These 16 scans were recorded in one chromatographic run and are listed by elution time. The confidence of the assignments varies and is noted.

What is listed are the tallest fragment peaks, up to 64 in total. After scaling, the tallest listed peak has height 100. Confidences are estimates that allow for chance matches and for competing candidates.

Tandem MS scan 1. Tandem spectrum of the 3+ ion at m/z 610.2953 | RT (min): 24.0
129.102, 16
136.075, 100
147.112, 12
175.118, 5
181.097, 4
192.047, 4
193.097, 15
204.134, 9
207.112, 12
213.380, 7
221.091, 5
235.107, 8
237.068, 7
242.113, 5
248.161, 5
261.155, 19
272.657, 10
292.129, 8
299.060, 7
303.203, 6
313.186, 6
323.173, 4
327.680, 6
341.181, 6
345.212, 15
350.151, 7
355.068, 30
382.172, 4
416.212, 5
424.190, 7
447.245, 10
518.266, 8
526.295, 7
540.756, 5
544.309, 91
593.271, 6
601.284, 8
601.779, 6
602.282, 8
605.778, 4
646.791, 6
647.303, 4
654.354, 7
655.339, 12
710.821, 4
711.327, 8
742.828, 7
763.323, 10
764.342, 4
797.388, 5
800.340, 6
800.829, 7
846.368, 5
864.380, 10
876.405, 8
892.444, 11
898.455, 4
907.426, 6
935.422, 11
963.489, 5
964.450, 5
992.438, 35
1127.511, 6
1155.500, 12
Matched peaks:
y1-H2O: 129.102
Y immonium: 136.075
y1: 147.112
int(GY-CO): 193.097
y2: 204.134
a2: 207.112
int(GY): 221.091
b2: 235.107
int(PGS): 242.113
y6^2: 272.657
int(YQ): 292.129
y3: 303.203
y7-H2O^2: 327.680
int(PGSV): 341.181
b6^2: 382.172
y6-H2O: 526.295
y6: 544.309
y7-H2O: 654.354
y7-NH3: 655.339
b6: 763.323
b7-H2O: 846.368
b7: 864.380
y9: 892.444
a8: 907.426
b8: 935.422
y10: 963.489
a9: 964.450
b9: 992.438
a10: 1127.511
b10: 1155.500
Candidate peptides:
1. YAERNETAGYQPGSVGK isolated at M+2 | 0.99
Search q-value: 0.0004

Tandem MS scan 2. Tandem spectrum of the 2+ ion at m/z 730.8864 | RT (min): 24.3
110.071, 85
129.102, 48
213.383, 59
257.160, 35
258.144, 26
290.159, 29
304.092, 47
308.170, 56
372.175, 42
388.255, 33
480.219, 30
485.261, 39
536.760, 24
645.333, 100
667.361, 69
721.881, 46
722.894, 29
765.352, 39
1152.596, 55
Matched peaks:
H immonium: 110.071
y1-H2O: 129.102
y2-H2O: 257.160
y2-NH3: 258.144
b3-H2O: 290.159
b3: 308.170
y3: 388.255
b9^2: 480.219
b10^2: 536.760
y11^2: 645.333
y10: 1152.596
Candidate peptides:
1. AVHGNIDDHIIQK isolated at M+1 | 0.90
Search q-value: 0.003

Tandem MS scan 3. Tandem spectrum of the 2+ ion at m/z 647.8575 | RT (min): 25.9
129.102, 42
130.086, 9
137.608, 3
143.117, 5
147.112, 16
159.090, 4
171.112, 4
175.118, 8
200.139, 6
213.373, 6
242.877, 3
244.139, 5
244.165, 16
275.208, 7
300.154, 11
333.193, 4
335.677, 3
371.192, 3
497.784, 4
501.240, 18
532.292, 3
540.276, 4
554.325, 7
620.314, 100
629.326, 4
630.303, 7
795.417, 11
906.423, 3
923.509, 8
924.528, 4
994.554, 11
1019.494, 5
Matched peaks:
y1-H2O: 129.102
y1-NH3: 130.086
y1: 147.112
y2: 275.208
b3: 300.154
b4: 371.192
y8^2: 497.784
y9^2: 554.325
y6: 795.417
b8: 906.423
y7: 923.509
y8: 994.554
b9: 1019.494
Candidate peptides:
1. ADIAKYDELKK isolated at M+1 | 0.99
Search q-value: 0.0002

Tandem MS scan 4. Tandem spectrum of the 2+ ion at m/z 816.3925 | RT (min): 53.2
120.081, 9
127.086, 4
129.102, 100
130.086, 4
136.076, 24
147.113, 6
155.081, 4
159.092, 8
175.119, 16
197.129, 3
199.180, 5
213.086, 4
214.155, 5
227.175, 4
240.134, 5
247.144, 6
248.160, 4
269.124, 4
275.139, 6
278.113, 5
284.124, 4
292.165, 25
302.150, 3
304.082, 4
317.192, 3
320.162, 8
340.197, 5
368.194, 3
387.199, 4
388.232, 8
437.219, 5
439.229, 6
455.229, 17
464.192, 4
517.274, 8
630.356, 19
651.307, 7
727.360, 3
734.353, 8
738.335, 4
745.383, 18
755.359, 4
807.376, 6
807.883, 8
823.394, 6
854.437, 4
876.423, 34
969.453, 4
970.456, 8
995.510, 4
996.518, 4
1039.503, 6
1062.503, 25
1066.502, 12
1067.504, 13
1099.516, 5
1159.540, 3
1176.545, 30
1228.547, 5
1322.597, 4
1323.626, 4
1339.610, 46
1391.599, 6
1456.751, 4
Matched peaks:
Y immonium: 136.076
W immonium: 159.092
y1: 175.119
b2-NH3: 275.139
int(YN): 278.113
b2: 292.165
y3: 317.192
y4: 388.232
b3-H2O: 437.219
b3: 455.229
int(YNW): 464.192
y5: 517.274
y6: 630.356
y12^2: 734.353
y7: 745.383
p-NH3^2: 807.376
p-NH3^2 isotope: 807.883
y8: 876.423
y9: 1062.503
y10: 1176.545
y11: 1339.610
Candidate peptides:
1. YKYNWMDIEAAAR isolated at M+1 | 0.99
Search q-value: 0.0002

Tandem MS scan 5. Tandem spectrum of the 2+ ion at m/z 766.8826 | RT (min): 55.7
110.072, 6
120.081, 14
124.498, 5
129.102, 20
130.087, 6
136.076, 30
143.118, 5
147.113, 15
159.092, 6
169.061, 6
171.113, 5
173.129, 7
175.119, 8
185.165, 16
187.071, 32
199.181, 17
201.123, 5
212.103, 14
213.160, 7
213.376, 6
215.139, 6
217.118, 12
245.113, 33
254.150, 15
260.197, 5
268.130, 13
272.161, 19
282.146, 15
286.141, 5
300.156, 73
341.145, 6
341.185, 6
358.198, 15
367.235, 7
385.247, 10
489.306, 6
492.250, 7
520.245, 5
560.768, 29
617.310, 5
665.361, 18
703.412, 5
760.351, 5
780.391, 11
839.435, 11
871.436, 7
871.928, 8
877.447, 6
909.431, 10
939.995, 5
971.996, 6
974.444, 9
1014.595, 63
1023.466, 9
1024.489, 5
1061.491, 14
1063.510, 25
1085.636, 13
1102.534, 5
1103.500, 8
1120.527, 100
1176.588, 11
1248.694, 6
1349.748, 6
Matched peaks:
y1-H2O: 129.102
y1-NH3: 130.087
Y immonium: 136.076
int(GL-CO): 143.118
y1: 147.113
b2-H2O: 169.061
int(GL): 171.113
b2: 187.071
int(PN): 212.103
y2: 260.197
a3: 272.161
b3-H2O: 282.146
b3: 300.156
int(PNE): 341.145
y10^2: 560.768
y11^2: 617.310
y6: 665.361
y7: 780.391
y8: 909.431
y9: 1023.466
y10-NH3: 1103.500
y10: 1120.527
Candidate peptides:
1. EGLIPNEN(deam)GNAYLK | 0.98
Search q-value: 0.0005

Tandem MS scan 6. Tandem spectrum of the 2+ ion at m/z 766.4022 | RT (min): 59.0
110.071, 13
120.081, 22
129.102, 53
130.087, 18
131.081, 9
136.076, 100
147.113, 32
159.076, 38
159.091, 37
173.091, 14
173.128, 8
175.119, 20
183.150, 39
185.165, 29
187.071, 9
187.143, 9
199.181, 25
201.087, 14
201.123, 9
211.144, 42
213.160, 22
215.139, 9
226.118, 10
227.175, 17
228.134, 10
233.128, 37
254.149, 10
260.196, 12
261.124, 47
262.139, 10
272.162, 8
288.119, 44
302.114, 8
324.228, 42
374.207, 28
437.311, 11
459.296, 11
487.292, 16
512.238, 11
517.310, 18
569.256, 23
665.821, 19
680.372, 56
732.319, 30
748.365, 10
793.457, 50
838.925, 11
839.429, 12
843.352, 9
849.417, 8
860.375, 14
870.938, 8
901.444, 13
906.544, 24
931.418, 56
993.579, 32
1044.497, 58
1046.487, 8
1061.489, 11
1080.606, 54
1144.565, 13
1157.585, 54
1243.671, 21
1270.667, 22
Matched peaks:
y1-H2O: 129.102
y1-NH3: 130.087
Y immonium: 136.076
y1: 147.113
a2: 233.128
b2: 261.124
y2: 262.139
int(PIL): 324.228
b3: 374.207
int(PILL): 437.311
a4: 459.296
b4: 487.292
y4: 512.238
y5: 569.256
y6: 732.319
y7-NH3: 843.352
y7: 860.375
y8: 931.418
y9: 1044.497
y10: 1157.585
y11: 1270.667
Candidate peptides:
1. YPILLAQYGSYDK isolated at M+1 | 0.99
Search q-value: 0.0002
Protein: Redoxin (CJ263_18375, A0A223V9G5)

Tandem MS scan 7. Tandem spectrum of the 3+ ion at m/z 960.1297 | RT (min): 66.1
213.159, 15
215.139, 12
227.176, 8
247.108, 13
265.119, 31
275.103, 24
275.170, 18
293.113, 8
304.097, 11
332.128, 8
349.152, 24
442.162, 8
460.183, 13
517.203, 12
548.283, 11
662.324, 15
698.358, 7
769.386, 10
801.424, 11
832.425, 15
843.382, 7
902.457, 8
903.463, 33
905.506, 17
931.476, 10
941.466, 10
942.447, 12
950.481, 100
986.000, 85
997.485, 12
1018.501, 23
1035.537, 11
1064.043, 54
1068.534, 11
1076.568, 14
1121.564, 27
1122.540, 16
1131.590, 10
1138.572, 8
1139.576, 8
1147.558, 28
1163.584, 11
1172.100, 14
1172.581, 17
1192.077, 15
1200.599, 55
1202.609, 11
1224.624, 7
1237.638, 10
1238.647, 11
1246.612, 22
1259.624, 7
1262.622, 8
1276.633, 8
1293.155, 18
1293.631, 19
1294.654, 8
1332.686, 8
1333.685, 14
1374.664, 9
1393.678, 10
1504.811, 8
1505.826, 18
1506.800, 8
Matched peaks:
a2: 265.119
b2-H2O: 275.103
y3: 275.170
b2: 293.113
b3-H2O: 332.128
int(YGQ): 349.152
b4-H2O: 460.183
b5-H2O: 517.203
y5: 548.283
y6: 662.324
y8: 832.425
y9: 903.463
y18-H2O^2: 941.466
y18^2: 950.481
y19^2: 986.000
y10: 1018.501
y20^2: 1035.537
y21^2: 1064.043
y22^2: 1121.564
y11: 1131.590
y23-NH3^2: 1163.584
y23^2: 1172.100
y24-NH3^2: 1192.077
y24^2: 1200.599
y12: 1202.609
y26^2: 1293.155
y27^2: 1374.664
Candidate peptides:
1. EYGQGTN(deam)GVAPSDRLEALDAGINSWGAK isolated at M+1 | 0.90

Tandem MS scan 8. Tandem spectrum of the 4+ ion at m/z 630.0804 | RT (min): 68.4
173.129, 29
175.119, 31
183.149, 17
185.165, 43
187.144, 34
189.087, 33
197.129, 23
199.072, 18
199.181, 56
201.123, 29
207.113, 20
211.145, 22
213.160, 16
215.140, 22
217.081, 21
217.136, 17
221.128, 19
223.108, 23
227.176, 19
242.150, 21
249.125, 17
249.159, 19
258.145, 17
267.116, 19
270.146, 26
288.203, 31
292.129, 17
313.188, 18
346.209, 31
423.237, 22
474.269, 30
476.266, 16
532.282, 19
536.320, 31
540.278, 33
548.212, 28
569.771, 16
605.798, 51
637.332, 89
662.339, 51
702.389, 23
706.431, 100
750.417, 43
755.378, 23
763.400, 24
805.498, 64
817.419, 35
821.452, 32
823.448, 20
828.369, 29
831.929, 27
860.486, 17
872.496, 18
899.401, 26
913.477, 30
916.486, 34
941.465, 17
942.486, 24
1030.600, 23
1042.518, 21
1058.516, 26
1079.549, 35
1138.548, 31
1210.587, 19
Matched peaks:
b3: 242.150
y2-NH3: 258.145
b4: 313.188
y3: 346.209
y4: 474.269
y5: 637.332
y6: 750.417
y7: 913.477
b10: 1030.600
y8: 1042.518
Candidate peptides:
1. AVAALKDLTFIDSEEYLYQAQK isolated at M+1 | 0.90
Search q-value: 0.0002

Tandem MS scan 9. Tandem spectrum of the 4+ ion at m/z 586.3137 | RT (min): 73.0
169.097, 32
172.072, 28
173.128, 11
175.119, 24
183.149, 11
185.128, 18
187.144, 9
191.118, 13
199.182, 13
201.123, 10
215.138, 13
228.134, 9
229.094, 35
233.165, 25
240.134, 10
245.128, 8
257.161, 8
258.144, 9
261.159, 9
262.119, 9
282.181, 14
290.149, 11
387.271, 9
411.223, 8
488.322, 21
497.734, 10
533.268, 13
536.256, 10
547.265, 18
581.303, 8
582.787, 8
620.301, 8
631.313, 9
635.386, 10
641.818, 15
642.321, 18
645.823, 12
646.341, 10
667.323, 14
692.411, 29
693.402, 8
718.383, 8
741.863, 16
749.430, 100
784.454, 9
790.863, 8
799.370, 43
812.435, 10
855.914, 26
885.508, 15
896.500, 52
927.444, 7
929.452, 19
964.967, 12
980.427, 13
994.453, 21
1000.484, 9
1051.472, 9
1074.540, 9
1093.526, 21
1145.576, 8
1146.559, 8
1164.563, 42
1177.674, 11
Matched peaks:
int(AP): 169.097
y1: 175.119
b2: 185.128
int(TL-CO): 187.144
int(TL): 215.138
int(LF-CO): 233.165
int(APA): 240.134
y2-NH3: 257.161
int(LF): 261.159
int(FGG): 262.119
int(PAL): 282.181
y3: 387.271
y4: 488.322
b10^2: 497.734
b11^2: 547.265
b12^2: 582.787
b13^2: 631.313
y5: 635.386
y6: 692.411
y7: 749.430
y8: 896.500
b10: 994.453
b11: 1093.526
b12-H2O: 1146.559
b12: 1164.563
y11: 1177.674
Candidate peptides:
1. LASDVAHADNVAPALFGGFTLVR isolated at M+1 | 0.99
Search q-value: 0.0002
Protein: Homoserine kinase (thrB, A0ABY0U4E6)

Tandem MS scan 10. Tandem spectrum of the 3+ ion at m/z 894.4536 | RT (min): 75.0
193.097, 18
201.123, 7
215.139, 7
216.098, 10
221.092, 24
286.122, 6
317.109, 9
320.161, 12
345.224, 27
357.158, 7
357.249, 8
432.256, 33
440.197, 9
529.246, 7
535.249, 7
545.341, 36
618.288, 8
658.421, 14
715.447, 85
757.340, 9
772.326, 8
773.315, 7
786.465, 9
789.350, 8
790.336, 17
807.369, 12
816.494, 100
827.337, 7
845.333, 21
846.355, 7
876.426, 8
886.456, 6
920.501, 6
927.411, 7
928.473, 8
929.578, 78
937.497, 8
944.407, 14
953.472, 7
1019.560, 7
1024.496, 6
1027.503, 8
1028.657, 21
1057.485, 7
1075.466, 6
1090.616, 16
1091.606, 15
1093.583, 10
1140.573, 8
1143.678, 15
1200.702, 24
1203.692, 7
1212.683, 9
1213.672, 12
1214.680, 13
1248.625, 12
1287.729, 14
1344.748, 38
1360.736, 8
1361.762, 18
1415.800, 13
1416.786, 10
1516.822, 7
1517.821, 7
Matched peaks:
a2: 193.097
int(IS): 201.123
int(LT): 215.139
int(NT): 216.098
b2: 221.092
int(PGM): 286.122
int(GSGD): 317.109
b3: 320.161
y3: 345.224
int(PGMA): 357.158
y4: 432.256
int(PGMATA): 529.246
b5: 535.249
y5: 545.341
b6-H2O: 618.288
y6: 658.421
y7: 715.447
b8-H2O: 789.350
b8-NH3: 790.336
b8: 807.369
y8: 816.494
y20-NH3^2: 928.473
y9: 929.578
b10-NH3: 944.407
y10: 1028.657
y11: 1143.678
y12: 1200.702
y13: 1287.729
y14: 1344.748
y16: 1516.822
y16 isotope: 1517.821
Candidate peptides:
1. GYVNTTGNPGMATAGSGDVLTGIISGLR isolated at M+2 | 0.99
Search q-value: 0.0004

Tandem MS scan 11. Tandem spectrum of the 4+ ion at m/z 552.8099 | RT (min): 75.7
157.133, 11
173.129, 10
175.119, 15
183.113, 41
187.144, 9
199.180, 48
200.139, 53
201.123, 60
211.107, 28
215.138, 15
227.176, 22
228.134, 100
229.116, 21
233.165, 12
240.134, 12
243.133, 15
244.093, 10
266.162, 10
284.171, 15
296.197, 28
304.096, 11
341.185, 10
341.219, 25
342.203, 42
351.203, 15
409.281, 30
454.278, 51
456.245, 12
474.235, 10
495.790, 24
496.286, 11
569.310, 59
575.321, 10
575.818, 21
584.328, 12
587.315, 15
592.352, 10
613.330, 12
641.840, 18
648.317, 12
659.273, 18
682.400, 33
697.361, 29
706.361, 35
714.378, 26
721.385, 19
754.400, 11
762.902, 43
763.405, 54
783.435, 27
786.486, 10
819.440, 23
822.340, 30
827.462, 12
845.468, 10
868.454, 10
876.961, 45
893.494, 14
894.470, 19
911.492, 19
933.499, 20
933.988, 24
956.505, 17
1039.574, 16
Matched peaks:
int(TL-CO): 187.144
int(LL-CO): 199.180
a2: 200.139
int(LD-CO): 201.123
b2-NH3: 211.107
int(TL): 215.138
int(LL): 227.176
b2: 228.134
int(LD): 229.116
int(LE): 243.133
int(DQ): 244.093
y2-H2O: 266.162
y2: 284.171
b3: 341.219
int(LLD): 342.203
y4: 454.278
y8^2: 456.245
y5: 569.310
y10-H2O^2: 575.321
y10-NH3^2: 575.818
y10^2: 584.328
y11^2: 641.840
b6: 682.400
y12-H2O^2: 697.361
y12^2: 706.361
b13-NH3^2: 754.400
b13^2: 762.902
b13^2 isotope: 763.405
y7: 783.435
y14^2: 819.440
b15-NH3^2: 868.454
b15^2: 876.961
y8-H2O: 893.494
y8-NH3: 894.470
y8: 911.492
b16^2: 933.499
b9: 1039.574
Candidate peptides:
1. LNLLDILEDQKQTLDLGHK isolated at M+2 | 0.99
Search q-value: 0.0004

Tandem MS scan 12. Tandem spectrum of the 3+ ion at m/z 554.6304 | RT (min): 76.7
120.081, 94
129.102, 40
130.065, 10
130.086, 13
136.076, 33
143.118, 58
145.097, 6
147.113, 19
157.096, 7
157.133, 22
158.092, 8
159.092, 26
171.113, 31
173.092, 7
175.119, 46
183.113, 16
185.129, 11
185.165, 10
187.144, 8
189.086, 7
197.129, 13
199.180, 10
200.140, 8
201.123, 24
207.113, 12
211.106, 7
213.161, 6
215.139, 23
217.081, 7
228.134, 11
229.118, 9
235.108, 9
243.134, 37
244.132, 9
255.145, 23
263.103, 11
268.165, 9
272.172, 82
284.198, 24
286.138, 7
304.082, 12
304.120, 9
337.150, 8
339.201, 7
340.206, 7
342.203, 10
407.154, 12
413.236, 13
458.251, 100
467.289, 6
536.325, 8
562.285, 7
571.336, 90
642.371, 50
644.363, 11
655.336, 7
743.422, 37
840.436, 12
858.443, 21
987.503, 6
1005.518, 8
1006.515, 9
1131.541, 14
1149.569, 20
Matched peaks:
F immonium: 120.081
int(VG-CO): 129.102
a2: 143.118
int(TA-CO): 145.097
int(VG): 157.096
int(AL-CO): 157.133
y1-NH3: 158.092
W immonium: 159.092
b2: 171.113
int(TA): 173.092
y1: 175.119
int(AL): 185.129
int(DT-CO): 189.086
int(EV-CO): 201.123
int(SF-CO): 207.113
int(EV-H2O): 211.106
int(IE-CO): 215.139
int(DT): 217.081
int(EV): 229.118
int(SF): 235.108
int(IE): 243.134
y2-NH3: 255.145
int(FD): 263.103
y2: 272.172
b3: 284.198
int(EVG): 286.138
int(IEV): 342.203
int(GSFD): 407.154
b4: 413.236
y3: 458.251
y4: 571.336
y5: 642.371
y6: 743.422
y7-H2O: 840.436
y7: 858.443
y8-H2O: 987.503
y8: 1005.518
y8 isotope: 1006.515
y10: 1149.569
Candidate peptides:
1. GLIEVGSFDTALWPR isolated at M+1 | 0.99
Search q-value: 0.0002

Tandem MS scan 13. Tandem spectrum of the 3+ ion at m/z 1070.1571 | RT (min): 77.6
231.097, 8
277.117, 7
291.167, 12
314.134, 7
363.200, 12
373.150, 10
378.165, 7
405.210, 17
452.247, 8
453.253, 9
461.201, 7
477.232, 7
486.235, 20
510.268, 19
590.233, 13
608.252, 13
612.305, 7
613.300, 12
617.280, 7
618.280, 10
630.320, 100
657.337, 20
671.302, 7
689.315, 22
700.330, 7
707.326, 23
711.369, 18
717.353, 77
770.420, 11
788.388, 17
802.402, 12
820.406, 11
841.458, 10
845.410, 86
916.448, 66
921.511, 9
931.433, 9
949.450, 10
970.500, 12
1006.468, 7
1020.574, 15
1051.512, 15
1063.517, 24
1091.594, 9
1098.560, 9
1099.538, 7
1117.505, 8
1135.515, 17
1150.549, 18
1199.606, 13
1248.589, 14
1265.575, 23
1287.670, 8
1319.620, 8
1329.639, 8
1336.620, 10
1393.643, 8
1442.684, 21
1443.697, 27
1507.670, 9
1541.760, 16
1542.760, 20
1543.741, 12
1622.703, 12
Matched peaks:
b2: 231.097
int(FE): 277.117
y3: 291.167
b3-H2O: 314.134
int(ETF): 378.165
y4: 405.210
b4-H2O: 461.201
b5: 608.252
y6-H2O: 612.305
y6-NH3: 613.300
y6: 630.320
y7-NH3: 700.330
y7: 717.353
y8: 788.388
y9: 845.410
y10: 916.448
y11: 1063.517
y12: 1150.549
y13: 1265.575
y14: 1336.620
y15: 1393.643
y17: 1507.670
y18: 1622.703
Candidate peptides:
1. TETFEIIEGELASYDGGGADSFAGASPQNSGK isolated at M+3 | 0.99
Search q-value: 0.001

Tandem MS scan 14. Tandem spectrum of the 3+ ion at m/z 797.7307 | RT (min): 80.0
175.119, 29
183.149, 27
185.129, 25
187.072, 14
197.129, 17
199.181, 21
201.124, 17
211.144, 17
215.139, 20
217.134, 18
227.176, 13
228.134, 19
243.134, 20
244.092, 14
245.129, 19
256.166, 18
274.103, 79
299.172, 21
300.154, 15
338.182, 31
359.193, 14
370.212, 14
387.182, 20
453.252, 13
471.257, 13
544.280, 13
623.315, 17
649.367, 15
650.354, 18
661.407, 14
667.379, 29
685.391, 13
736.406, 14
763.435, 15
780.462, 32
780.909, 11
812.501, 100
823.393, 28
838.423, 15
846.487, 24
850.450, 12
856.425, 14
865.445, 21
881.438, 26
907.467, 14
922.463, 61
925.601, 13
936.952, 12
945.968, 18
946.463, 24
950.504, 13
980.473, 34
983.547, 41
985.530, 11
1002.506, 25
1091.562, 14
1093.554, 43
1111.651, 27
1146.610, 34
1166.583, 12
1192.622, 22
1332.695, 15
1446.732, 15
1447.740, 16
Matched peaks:
y1: 175.119
b3: 274.103
int(GEI): 300.154
y7: 846.487
y14^2: 881.438
y15-H2O^2: 936.952
y15^2: 945.968
y15^2 isotope: 946.463
y8: 983.547
y16^2: 1002.506
y9: 1146.610
y10: 1332.695
y11: 1446.732
y11 isotope: 1447.740
Candidate peptides:
1. SGEILESDINWYHNVMTLLR isolated at M+1 | 0.99
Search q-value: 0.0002

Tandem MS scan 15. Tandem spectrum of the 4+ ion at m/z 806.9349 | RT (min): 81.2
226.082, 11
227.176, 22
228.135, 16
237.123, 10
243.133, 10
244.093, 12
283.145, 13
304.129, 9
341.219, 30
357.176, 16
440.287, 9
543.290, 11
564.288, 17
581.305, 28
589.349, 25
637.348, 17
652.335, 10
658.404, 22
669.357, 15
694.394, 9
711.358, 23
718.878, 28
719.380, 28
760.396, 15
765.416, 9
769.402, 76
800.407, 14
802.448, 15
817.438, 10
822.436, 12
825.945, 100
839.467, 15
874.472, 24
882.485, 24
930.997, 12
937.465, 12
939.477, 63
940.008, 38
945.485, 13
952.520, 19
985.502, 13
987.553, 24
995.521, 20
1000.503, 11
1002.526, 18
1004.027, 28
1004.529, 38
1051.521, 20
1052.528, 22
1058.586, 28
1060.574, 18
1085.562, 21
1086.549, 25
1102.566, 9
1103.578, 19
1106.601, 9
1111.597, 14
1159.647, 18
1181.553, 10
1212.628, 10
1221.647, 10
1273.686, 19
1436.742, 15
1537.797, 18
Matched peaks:
int(EN-H2O): 226.082
b2: 227.176
int(LN): 228.135
int(LE): 243.133
int(EN): 244.093
b3: 341.219
int(LEN): 357.176
b4: 440.287
y11^2: 637.348
b6-NH3: 652.335
y5: 658.404
b6: 669.357
y12^2: 718.878
y12^2 isotope: 719.380
y13-H2O^2: 760.396
b7-NH3: 765.416
y13^2: 769.402
y14-NH3^2: 817.438
b8-NH3: 822.436
y14^2: 825.945
b8: 839.467
y7: 874.472
y15^2: 882.485
y16-NH3^2: 930.997
b9-NH3: 985.502
y8: 987.553
y17-NH3^2: 995.521
b9: 1002.526
y17^2: 1004.027
y17^2 isotope: 1004.529
y9: 1058.586
y18^2: 1060.574
b10-H2O: 1085.562
b10-NH3: 1086.549
b10: 1103.578
y10: 1159.647
y21-NH3^2: 1212.628
y11: 1273.686
y12: 1436.742
y13: 1537.797
Candidate peptides:
1. ILNVNDLGYTLENLLTYNTALTDRQNLK isolated at M+2 | 0.70
2. ILNVNDLGYTLEN(deam)LLTYNTALTDRQNLK isolated at M+1 | 0.25
Deamidation and a 13C precursor both add about 1 Da.

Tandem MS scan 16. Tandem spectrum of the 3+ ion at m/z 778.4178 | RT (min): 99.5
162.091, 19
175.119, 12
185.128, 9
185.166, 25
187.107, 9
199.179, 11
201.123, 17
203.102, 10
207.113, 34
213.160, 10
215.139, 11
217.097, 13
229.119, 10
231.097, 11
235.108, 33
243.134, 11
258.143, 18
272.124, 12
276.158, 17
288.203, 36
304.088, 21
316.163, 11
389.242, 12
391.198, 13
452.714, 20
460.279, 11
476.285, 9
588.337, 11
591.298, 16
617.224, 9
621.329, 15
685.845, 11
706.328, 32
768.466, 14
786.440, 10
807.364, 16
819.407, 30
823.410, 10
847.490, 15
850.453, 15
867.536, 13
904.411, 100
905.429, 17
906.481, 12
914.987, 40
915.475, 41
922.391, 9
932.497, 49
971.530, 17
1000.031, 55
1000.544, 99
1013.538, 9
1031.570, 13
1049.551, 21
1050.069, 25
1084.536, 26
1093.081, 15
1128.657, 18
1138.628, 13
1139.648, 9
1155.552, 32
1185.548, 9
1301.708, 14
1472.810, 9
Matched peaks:
a2: 207.113
b2-H2O: 217.097
b2: 235.108
y2-H2O: 258.143
y2: 276.158
b3-H2O: 316.163
y3: 389.242
b4: 391.198
y4: 460.279
y5: 588.337
y15^2: 850.453
y16-NH3^2: 906.481
y16^2: 914.987
y17^2: 971.530
y18^2: 1000.031
y19^2: 1049.551
y20^2: 1093.081
y10: 1128.657
Candidate peptides:
1. FSVGIEEVDDLKADILQAIEK isolated at M+1 | 0.99
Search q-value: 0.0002

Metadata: Species of origin: Maribacter sp. MAR_2009_72. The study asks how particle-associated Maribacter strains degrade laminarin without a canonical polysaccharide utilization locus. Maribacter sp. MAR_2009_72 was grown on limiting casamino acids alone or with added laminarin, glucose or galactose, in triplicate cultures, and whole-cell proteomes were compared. Cells pelleted, bead-beating lysis, short SDS-PAGE run, in-gel trypsin digestion, C18 desalting; EASY-nLC 1200 with self-packed C18 column, 85 min gradient, Q Exactive HF data-dependent top 15 acquisition, label-free quantification. Experimental condition: strain: MAR_2009_72 (DSM 29384); material: cells; medium: HaHa_100V with 0.3 g/L casamino acids; treatment: galactose; dose: 2 g/L; time: harvest at OD600 0.25. Peptides were generated by digestion with trypsin. Instrument: Q Exactive HF; fragmentation: HCD.